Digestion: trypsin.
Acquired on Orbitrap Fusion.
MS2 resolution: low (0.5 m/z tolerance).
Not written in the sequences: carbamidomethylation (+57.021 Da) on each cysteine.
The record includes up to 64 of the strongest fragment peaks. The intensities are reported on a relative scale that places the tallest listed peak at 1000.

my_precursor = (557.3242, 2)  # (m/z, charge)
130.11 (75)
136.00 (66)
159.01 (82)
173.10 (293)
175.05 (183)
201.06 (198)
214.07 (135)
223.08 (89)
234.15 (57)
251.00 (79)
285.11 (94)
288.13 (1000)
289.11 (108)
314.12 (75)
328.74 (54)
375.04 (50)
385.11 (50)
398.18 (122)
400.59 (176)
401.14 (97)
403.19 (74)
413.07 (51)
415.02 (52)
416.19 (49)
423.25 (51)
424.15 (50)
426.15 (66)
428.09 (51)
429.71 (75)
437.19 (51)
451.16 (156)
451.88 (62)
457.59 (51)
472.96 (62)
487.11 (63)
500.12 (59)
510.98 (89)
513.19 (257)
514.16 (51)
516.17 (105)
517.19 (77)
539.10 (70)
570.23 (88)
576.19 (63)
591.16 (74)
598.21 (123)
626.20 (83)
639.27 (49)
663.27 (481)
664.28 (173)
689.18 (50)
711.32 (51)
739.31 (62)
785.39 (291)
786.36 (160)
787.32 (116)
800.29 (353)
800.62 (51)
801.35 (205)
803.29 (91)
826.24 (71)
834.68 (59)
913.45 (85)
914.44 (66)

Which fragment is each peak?
y1 +R (175.05) | y2 +L (288.13) | y3 +D (403.19) | y4 +L (516.17) | y5 +F (663.27) | y6 +H (800.29) | y6^2+ (400.59) | y7 +L (913.45) | b2 +SL (201.06) | b3 +L (314.12) | b4 +H (451.16) | b5 +F (598.21) | b6 +L (711.32) | b7 +D (826.24) | y3-18 (385.11) | a2 (173.10) | a5 (570.23) | y5 M+1 (664.28)

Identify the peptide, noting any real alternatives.
SLLHFLDLR - 0.99

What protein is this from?
FAD-dependent thymidylate synthase (Tery_2082, Q113K1), residues 407 to 415.

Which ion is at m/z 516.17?
The signal at m/z 516.17 is annotated y4: the last 4 residues (LDLR), charge 1+.

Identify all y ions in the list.
y1, y2, y3, y4, y5, y6 and y7.